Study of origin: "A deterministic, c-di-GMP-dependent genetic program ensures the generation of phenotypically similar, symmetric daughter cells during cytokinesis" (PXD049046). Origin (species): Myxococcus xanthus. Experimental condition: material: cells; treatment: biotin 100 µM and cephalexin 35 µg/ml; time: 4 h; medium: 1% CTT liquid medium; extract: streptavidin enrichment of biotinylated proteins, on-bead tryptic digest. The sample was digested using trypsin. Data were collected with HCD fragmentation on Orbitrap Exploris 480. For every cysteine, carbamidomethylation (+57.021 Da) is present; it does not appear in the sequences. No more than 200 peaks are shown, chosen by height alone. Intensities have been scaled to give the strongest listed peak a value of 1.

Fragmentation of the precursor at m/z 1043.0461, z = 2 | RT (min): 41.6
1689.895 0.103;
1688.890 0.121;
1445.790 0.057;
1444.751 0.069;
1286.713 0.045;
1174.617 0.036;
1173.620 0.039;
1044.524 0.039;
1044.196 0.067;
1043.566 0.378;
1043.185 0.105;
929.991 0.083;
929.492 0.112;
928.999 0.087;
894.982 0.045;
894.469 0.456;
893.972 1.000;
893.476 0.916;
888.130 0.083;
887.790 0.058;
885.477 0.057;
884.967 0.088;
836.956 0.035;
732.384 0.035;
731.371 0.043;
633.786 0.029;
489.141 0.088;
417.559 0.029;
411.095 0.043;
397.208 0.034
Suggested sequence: VEAPPFGTLTDLIEAQVER
ID confidence: 90%
Modified residues: none
Elemental formula: C93H149N23O31
Precursor mass error: -0.6 ppm
Explained intensity: 71%
Cleavages seen: 7 of 18
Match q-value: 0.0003
Species: Myxococcus xanthus
Observed mass: 2084.078 Da
Order not fixed by the main ion series: V1-E2, P5-F6, G7-T8, T10-I13, E14-R19
Assigned peaks: 731.371 y6, 1173.620 y10, 1286.713 y11, 1444.751 y13, 1688.890 y15, 893.476 y16 2+, 928.999 y17 2+, 397.208 b4, 884.967 y16-NH3 2+, 885.477 y16-NH3 2+ iso1, 893.972 y16 2+ iso1, 894.469 y16 2+ iso2, 1174.617 y10 iso1, 1689.895 y15 iso1